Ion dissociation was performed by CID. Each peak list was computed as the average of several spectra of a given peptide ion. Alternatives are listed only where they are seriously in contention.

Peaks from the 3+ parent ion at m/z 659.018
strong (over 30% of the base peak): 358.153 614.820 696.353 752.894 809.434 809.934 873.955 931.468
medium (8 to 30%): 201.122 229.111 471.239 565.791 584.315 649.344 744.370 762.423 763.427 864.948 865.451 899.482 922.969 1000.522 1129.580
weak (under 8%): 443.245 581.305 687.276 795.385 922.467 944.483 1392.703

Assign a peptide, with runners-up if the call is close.
LDELIYVETHLSNLSTK
Assignment confidence: 99%

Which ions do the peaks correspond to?
649.344 [y6], 762.423 [y7], 899.482 [y8], 1000.522 [y9], 1129.580 [y10], 614.820 [y11++], 696.353 [y12++], 752.894 [y13++], 809.434 [y14++], 873.955 [y15++], 931.468 [y16++], 229.111 [b2], 358.153 [b3], 471.239 [b4], 584.315 [b5], 744.370 [y13-NH3++], 864.948 [y15-H2O++], 865.451 [y15-NH3++], 922.467 [y16-H2O++], 201.122 [a2], 443.245 [a4], 809.934 [y14++ 13C], 922.969 [y16-H2O++ 13C]

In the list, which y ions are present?
y6, y7, y8, y9, y10, y11, y12, y13, y14, y15 and y16.

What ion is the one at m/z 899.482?
The signal at m/z 899.482 is annotated y8: the last 8 residues (HLSNLSTK), charge 1+.

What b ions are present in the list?
b2, b3, b4 and b5.